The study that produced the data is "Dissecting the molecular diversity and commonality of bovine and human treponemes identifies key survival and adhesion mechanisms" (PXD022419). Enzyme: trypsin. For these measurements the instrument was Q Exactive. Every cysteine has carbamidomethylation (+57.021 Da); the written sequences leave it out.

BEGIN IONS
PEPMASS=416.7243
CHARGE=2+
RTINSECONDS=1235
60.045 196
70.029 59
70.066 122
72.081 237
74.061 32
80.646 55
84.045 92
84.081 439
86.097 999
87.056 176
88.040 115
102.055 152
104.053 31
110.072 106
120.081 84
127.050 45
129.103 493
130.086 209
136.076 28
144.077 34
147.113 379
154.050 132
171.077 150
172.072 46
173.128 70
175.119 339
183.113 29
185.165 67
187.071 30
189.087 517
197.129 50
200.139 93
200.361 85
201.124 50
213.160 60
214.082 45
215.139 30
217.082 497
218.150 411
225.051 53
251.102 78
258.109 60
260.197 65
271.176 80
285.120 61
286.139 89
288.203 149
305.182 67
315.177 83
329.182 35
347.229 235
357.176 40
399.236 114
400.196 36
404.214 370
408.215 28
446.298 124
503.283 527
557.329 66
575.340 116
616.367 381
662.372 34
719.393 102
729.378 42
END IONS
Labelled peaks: 60.045 -> a1, 72.081 -> imm. V, 84.045 -> imm. E-H2O, 84.081 -> imm. K-NH3, 86.097 -> imm. L/I, 102.055 -> imm. E, 129.103 -> y1-H2O, 130.086 -> y1-NH3, 147.113 -> y1, 185.165 -> int(IV-CO), 187.071 -> int(GE), 189.087 -> a2, 200.139 -> y2-H2O, 201.124 -> y2-NH3, 213.160 -> int(IV), 217.082 -> b2, 218.150 -> y2, 258.109 -> int(GEA), 286.139 -> int(VGE), 329.182 -> y3-H2O, 357.176 -> int(VGEA), 404.214 -> y4, 408.215 -> precursor-NH3²⁺, 503.283 -> y5, 616.367 -> y6
Best candidate: SEIVGEAK (0.99)
Mods: none | Molecular formula: C35H61N9O14 | Theoretical neutral mass: 831.4338 Da | Mass error: +0.3 ppm | Explained intensity: 66% | Bond coverage: 5 of 7 | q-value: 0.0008 | From protein: UDP-N-acetylmuramate--L-alanine ligase (murC, A0AAE6M749) | Location: 335-342 | Order taken from the database: S1-E2, G5-E6